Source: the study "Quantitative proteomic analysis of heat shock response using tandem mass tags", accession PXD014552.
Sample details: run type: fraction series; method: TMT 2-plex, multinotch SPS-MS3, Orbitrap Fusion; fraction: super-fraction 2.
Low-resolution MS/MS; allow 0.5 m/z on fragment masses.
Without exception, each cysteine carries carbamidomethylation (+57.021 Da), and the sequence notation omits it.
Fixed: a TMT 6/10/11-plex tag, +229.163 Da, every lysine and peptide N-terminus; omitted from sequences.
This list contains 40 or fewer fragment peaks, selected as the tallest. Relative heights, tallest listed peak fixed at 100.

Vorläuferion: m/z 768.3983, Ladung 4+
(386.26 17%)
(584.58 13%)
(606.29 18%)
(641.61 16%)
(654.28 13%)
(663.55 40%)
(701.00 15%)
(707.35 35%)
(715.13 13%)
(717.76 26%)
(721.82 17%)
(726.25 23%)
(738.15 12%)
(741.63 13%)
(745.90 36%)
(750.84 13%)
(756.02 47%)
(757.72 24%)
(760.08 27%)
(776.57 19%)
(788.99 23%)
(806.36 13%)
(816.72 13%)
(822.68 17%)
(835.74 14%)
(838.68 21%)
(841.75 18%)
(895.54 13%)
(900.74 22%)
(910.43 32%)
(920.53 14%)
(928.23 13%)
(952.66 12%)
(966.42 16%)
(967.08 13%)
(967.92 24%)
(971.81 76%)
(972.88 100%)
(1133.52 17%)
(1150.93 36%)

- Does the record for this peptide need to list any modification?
  None.

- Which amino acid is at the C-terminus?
  It is arginine (R).

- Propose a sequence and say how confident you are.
  1) IKAPNGQNFCRNEYNVTGLCTR [99%]

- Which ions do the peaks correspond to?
  - 606.29: y5
- 707.35: y6
- 806.36: y7
- 920.53: y8
- 895.54: y14++
- 952.66: y15++
- 1150.93: y19++
- 910.43: y21+++
- 386.26: b3++
- 584.58: b7++
- 641.61: b8++
- 715.13: b9++
- 1133.52: b15++
- 756.02: b15+++
- 788.99: b16+++
- 822.68: b17+++
- 841.75: b18+++
- 966.42: b21+++
- 663.55: b13+++ or y11++

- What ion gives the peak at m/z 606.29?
  m/z: 606.29 | Ion: y5 | Description: the last 5 residues (GLCTR), charge 1+

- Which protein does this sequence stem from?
  Protein MAK16 (MAK16, P10962), residues 19 to 40.

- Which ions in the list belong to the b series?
  b3, b7, b8, b9, b15, b16, b17, b18 and b21.

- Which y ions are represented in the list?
  y5, y6, y7, y8, y14, y15, y19 and y21.